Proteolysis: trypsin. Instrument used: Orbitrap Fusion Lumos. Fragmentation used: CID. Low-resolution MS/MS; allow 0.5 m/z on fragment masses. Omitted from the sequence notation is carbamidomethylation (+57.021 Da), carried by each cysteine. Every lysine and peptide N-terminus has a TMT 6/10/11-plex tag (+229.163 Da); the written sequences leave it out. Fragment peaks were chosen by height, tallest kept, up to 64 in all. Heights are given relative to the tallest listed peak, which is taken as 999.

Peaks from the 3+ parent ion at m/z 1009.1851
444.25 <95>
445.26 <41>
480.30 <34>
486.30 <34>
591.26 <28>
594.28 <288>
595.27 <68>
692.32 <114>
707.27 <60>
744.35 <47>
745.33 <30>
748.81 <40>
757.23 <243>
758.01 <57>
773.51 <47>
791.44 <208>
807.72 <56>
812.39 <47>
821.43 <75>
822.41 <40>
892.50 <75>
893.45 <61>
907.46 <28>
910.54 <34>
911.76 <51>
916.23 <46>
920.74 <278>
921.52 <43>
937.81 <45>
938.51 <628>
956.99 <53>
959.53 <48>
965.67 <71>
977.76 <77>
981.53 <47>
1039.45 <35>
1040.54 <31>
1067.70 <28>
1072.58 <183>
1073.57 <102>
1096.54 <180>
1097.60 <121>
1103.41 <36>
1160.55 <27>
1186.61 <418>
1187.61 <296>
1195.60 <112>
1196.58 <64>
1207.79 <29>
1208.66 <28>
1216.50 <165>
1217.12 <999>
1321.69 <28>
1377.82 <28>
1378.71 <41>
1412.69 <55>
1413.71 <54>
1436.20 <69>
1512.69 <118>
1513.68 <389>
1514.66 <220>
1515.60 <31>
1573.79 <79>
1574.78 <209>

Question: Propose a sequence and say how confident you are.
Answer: QQPTQFINPETPGYVGFANLPNQVH
Confidence in the match: firm

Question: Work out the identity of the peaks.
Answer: {"1217.12": "b20²⁺", "1186.61": "b8", "1513.68": "b11", "1187.61": "b8 M+1", "594.28": "y5", "920.74": "y17²⁺", "757.23": "y14²⁺", "1514.66": "b11 M+1", "1072.58": "b7", "1096.54": "y10", "1097.60": "y10 M+1", "1512.69": "y14", "1195.60": "y11", "1073.57": "b7 M+1", "821.43": "y7", "892.50": "y8", "965.67": "b15²⁺", "595.27": "y5 M+1", "1196.58": "y11 M+1", "707.27": "y6", "1412.69": "b10", "1413.71": "b10 M+1", "959.53": "b6", "812.39": "b5", "822.41": "y7 M+1", "1039.45": "y9", "486.30": "b2", "1067.70": "b17²⁺"}